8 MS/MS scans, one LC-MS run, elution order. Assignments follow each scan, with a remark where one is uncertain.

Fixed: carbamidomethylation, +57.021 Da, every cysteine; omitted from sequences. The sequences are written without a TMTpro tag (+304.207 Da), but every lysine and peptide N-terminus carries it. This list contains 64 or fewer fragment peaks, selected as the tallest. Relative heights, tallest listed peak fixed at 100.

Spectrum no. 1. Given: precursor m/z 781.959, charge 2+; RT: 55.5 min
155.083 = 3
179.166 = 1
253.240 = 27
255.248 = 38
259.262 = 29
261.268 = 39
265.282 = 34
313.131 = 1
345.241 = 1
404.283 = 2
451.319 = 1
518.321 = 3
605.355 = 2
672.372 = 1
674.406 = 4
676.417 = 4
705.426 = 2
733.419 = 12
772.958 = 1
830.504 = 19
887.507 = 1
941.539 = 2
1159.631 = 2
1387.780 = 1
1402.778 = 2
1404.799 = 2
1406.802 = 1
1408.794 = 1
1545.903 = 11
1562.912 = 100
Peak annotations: b1 at 404.28 | y1 at 451.32 | b2 at 518.32 | b3 at 605.36 | b4 at 733.42 | prec-H2O^2 at 772.96 | y5 at 830.50 | b6 at 887.51 | y6-NH3 at 941.54 | y8 at 1159.63 | prec at 1562.91
Hits:
- VNSQPGPQK - fairly confident

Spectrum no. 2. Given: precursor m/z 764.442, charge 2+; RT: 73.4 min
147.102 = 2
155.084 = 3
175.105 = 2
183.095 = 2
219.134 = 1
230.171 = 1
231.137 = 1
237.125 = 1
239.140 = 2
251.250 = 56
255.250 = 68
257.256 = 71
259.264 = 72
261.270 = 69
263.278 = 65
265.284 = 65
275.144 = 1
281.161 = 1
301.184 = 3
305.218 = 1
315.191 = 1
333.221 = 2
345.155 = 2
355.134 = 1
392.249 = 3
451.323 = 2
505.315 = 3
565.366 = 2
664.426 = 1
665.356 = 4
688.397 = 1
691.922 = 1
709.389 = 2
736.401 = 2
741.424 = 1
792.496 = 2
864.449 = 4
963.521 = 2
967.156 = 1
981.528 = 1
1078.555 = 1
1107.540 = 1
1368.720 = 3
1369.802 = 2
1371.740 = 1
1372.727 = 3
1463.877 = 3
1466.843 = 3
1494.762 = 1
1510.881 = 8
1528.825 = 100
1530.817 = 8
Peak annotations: cleaved tag at 305.22 | b1 at 392.25 | y1 at 451.32 | y2 at 565.37 | y3 at 664.43 | b3 at 665.36 | b4 at 736.40 | y4 at 792.50 | b5 at 864.45 | b6 at 963.52
Hits:
- SICAQVNK - fairly confident

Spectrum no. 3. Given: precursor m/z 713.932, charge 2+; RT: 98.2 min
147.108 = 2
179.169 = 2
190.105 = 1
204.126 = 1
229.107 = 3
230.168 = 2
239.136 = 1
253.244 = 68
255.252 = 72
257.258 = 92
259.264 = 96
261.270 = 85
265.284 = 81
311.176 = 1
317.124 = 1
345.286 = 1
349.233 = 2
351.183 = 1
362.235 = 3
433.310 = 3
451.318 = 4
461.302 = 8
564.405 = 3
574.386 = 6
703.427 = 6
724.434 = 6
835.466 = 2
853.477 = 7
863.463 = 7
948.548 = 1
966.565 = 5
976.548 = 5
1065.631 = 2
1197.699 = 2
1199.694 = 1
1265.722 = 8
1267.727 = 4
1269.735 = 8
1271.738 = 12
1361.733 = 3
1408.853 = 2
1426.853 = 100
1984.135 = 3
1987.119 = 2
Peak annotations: b1 at 362.24 | a2 at 433.31 | y1 at 451.32 | b2 at 461.30 | y2 at 564.41 | b3 at 574.39 | b4 at 703.43 | y3 at 724.43 | y4-H2O at 835.47 | y4 at 853.48 | b5 at 863.46 | y5-H2O at 948.55 | y5 at 966.57 | b6 at 976.55 | y6 at 1065.63 | prec at 1426.85
Hits:
- GVIECLK - fairly confident

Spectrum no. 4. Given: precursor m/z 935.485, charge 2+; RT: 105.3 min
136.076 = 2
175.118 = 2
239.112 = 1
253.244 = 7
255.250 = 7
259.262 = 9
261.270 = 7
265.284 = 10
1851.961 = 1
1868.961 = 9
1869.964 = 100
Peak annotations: immonium Y at 136.08 | y1 at 175.12 | prec at 1869.96
Hits:
- YLSSTTGFGTNYVR - tentative

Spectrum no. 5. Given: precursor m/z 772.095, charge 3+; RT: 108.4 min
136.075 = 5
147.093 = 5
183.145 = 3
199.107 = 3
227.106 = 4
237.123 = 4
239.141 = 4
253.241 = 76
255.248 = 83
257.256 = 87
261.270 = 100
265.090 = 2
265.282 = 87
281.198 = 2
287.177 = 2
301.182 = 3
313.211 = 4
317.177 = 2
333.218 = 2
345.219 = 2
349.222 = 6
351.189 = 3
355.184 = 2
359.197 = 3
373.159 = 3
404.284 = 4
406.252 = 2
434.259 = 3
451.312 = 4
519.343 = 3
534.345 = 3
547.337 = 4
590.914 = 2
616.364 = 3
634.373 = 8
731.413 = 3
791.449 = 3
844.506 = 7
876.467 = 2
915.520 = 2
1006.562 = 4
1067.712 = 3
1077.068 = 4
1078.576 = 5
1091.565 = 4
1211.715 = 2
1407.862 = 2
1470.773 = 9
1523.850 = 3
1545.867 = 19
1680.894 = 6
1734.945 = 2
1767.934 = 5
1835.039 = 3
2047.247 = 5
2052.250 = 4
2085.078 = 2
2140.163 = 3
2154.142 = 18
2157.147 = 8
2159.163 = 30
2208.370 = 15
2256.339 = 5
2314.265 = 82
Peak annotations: immonium Y at 136.08 | b1 at 434.26 | a2 at 519.34 | b2 at 547.34 | b3-H2O at 616.36 | b3 at 634.37 | b4 at 731.41 | b5 at 844.51 | y9 at 1470.77 | y11 at 1680.89 | y12 at 1767.93 | b13 at 2140.16 | prec at 2314.27
Hits:
- ELSPLPECYLSNKR - fairly confident

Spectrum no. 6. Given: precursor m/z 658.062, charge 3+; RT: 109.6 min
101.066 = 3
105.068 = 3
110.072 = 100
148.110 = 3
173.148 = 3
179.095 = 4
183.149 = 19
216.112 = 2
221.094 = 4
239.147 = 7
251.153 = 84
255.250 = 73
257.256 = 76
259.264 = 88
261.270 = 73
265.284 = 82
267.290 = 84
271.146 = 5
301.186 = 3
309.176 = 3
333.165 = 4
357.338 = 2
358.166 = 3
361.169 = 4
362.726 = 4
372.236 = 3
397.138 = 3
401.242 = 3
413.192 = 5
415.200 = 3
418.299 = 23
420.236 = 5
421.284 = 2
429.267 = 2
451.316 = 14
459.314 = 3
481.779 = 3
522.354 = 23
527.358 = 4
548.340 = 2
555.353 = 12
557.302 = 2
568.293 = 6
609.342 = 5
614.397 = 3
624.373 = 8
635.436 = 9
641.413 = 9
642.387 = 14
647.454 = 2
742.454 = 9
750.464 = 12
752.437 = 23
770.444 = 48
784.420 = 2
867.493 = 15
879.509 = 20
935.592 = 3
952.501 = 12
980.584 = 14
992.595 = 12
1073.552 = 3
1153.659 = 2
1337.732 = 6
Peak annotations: immonium H at 110.07 | b1 at 418.30 | y1 at 451.32 | b6-H2O^2 at 481.78 | y2 at 522.35 | a2 at 527.36 | b2 at 555.35 | internal-PILED at 568.29 | a3 at 614.40 | b3-H2O at 624.37 | y3 at 635.44 | b3 at 642.39 | a4 at 742.45 | y4 at 750.46 | b4-H2O at 752.44 | b4 at 770.44 | b5 at 867.49 | y5 at 879.51 | b6 at 980.58 | y6 at 992.60 | b9 at 1337.73
Hits:
- LHSQPILEDLAK - confident

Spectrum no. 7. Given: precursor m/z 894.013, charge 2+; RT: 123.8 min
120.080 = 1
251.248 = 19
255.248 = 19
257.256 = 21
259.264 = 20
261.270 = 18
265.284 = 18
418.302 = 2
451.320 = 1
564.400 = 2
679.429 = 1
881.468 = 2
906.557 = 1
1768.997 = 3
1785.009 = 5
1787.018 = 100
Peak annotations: immonium F at 120.08 | b1 at 418.30 | y1 at 451.32 | y2 at 564.40 | y3 at 679.43 | b6 at 881.47 | y5 at 906.56 | prec at 1787.02
Hits:
- IGSGFDNIDIK - fairly confident

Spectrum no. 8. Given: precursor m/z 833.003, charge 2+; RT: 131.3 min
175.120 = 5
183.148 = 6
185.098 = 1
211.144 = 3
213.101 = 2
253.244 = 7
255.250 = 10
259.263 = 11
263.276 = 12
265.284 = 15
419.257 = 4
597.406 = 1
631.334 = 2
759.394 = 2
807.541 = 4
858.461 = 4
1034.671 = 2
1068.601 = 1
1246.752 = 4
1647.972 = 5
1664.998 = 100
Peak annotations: y1 at 175.12 | b1 at 419.26 | y5 at 597.41 | b3 at 631.33 | b4 at 759.39 | y7 at 807.54 | b5 at 858.46 | y9 at 1034.67 | b7 at 1068.60 | y11 at 1246.75 | prec at 1665.00
Hits:
- NPDQVPIPIVLR - fairly confident

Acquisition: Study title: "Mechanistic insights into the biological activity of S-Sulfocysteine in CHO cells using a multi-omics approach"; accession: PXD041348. Organism of origin: Cricetulus griseus. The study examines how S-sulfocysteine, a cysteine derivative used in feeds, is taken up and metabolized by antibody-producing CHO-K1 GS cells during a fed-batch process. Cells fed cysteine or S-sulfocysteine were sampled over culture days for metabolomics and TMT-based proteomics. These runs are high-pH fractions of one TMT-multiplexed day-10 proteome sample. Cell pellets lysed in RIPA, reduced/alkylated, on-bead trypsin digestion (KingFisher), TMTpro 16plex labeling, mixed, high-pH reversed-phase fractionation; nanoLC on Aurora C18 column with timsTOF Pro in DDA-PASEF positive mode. The sample: run type: fraction series; strain: CHO-K1 GS; material: cells; extract: tryptic peptides, high pH reversed-phase fraction; fraction: fraction 3. The proteins had been digested by trypsin. Analysis was carried out on timsTOF Pro.